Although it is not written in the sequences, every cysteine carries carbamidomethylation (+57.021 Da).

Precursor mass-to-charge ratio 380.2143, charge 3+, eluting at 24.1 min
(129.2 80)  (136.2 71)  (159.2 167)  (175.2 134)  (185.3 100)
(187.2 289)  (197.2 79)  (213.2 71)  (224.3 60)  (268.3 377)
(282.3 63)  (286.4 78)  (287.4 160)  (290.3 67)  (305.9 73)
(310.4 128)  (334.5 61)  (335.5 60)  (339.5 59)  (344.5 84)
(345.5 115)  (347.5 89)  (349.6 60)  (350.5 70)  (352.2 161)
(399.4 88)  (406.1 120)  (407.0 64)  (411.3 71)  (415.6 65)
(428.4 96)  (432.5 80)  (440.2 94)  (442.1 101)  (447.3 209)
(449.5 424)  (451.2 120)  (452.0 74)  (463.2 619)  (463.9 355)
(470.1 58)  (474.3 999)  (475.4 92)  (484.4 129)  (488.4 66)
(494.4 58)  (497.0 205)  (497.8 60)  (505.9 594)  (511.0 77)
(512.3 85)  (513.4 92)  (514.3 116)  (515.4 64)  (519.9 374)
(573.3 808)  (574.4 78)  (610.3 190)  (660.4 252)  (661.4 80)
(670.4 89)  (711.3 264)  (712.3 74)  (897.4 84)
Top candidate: KISVTYHYK (confident, 99%)
Elemental formula: C54H83N13O14; Calculated monoisotopic mass: 1137.6182 Da; Error: +2.5 ppm; Bond coverage: 7 of 8; Taxon: Drosophila melanogaster; Residues the ladder does not order: Y8-K9
Fragment ions:
(129.2 80)(y1-H2O)  (136.2 71)(imm. Y)  (159.2 167)(unknown)  (175.2 134)(unknown)  (185.3 100)(unknown)
(187.2 289)(unknown)  (197.2 79)(unknown)  (213.2 71)(unknown)  (224.3 60)(unknown)  (268.3 377)(unknown)
(282.3 63)(unknown)  (286.4 78)(unknown)  (287.4 160)(unknown)  (290.3 67)(unknown)  (305.9 73)(y4++)
(310.4 128)(y2)  (334.5 61)(unknown)  (335.5 60)(unknown)  (339.5 59)(unknown)  (344.5 84)(unknown)
(345.5 115)(unknown)  (347.5 89)(unknown)  (349.6 60)(unknown)  (350.5 70)(unknown)  (352.2 161)(unknown)
(399.4 88)(unknown)  (406.1 120)(y6++)  (407.0 64)(unknown)  (411.3 71)(b4-NH3)  (415.6 65)(unknown)
(428.4 96)(b4)  (432.5 80)(unknown)  (440.2 94)(unknown)  (442.1 101)(unknown)  (447.3 209)(y3)
(449.5 424)(y7++)  (451.2 120)(unknown)  (452.0 74)(unknown)  (463.2 619)(unknown)  (463.9 355)(unknown)
(470.1 58)(unknown)  (474.3 999)(unknown)  (475.4 92)(unknown)  (484.4 129)(unknown)  (488.4 66)(unknown)
(494.4 58)(unknown)  (497.0 205)(b8++ or y8-H2O++)  (497.8 60)(unknown)  (505.9 594)(y8++)  (511.0 77)(unknown)
(512.3 85)(unknown)  (513.4 92)(unknown)  (514.3 116)(unknown)  (515.4 64)(unknown)  (519.9 374)(unknown)
(573.3 808)(unknown)  (574.4 78)(unknown)  (610.3 190)(y4)  (660.4 252)(unknown)  (661.4 80)(unknown)
(670.4 89)(unknown)  (711.3 264)(y5)  (712.3 74)(y5 iso1)  (897.4 84)(y7)

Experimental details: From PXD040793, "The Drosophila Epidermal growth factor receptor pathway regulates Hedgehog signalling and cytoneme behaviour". The sample was prepared from Drosophila melanogaster. Sample conditions: material: whole larvae; genotype: act-Gal4, Gal80ts > UAS-Ihog-RFP; treatment: RFP-Trap pull-down of Ihog-RFP; time: 18 h transgene expression; extract: RFP-Trap immunoprecipitate. The peptides come from proteins digested with trypsin. Instrument: LTQ Orbitrap Velos; fragmentation: CID. Expect fragment mass errors of up to 0.5 m/z.